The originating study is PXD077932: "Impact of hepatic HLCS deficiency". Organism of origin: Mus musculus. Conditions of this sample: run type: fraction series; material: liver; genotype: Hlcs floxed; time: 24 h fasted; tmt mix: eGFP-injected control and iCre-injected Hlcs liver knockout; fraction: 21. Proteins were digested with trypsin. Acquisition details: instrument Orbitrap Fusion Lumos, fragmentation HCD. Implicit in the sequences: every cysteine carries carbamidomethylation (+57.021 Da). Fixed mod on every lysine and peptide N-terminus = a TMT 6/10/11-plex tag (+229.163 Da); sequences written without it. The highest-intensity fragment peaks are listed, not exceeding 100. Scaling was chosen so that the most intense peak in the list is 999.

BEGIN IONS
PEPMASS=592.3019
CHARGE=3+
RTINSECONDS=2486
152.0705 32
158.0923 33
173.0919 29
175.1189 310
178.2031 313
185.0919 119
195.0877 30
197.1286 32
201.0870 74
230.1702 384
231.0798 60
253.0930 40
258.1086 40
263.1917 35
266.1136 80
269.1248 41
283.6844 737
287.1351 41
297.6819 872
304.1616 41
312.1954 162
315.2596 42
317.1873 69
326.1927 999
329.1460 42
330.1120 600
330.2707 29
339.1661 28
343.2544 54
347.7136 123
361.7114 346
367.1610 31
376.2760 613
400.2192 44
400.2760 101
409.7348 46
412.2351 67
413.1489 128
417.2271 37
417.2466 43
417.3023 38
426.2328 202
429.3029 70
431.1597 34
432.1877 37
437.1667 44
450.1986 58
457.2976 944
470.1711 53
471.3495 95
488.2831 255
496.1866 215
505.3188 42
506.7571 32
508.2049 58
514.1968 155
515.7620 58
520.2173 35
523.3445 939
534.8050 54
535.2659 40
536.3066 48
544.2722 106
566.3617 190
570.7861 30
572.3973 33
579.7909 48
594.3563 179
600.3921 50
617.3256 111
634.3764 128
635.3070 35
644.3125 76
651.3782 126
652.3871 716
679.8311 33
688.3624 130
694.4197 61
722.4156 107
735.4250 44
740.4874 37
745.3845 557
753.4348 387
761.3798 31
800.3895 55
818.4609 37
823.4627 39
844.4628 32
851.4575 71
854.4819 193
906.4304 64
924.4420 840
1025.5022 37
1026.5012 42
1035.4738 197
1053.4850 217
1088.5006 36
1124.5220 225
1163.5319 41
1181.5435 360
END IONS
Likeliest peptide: no peptide assigned
Measured neutral mass: 1773.884 Da